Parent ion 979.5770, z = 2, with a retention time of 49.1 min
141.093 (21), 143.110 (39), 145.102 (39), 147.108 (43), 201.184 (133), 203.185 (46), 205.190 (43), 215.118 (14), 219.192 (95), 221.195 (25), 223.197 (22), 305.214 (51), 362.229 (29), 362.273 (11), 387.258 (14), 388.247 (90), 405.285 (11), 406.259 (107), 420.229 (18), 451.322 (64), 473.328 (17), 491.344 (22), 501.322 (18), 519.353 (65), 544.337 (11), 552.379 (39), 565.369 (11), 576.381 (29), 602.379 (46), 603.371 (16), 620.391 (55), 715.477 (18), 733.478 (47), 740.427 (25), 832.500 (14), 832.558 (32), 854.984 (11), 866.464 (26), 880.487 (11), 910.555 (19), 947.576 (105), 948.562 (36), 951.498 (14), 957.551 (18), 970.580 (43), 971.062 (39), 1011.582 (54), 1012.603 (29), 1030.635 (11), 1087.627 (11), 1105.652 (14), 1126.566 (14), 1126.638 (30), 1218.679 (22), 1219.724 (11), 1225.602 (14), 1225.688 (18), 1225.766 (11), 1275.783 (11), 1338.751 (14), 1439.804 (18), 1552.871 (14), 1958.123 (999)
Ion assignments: 451.322 (y1); 740.427 (y4); 1011.582 (y7); 1225.688 (y9); 1338.751 (y10); 1439.804 (y11); 1552.871 (y12); 406.259 (b1); 519.353 (b2); 620.391 (b3); 733.478 (b4); 832.558 (b5); 947.576 (b6); 1105.652 (b8); 602.379 (b3-18); 715.477 (b4-18); 1087.627 (b8-18); 491.344 (a2); 970.580 (precursor-18^2); 971.062 (precursor-17^2); 305.214 (cleaved tag)
Hits:
1. [iTRAQ8plex]-TLTIVDTGIGMTK[iTRAQ8plex]: 50%
2. [iTRAQ8plex]-TLTLVDTGIGMTK[iTRAQ8plex]: 50%
The I/L forms fit the peaks equally well.

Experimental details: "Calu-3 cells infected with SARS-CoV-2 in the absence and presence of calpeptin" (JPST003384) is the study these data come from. The sample was prepared from Homo sapiens. The enzyme used for digestion was trypsin. The experiment used TripleTOF 5600 as its mass spectrometer.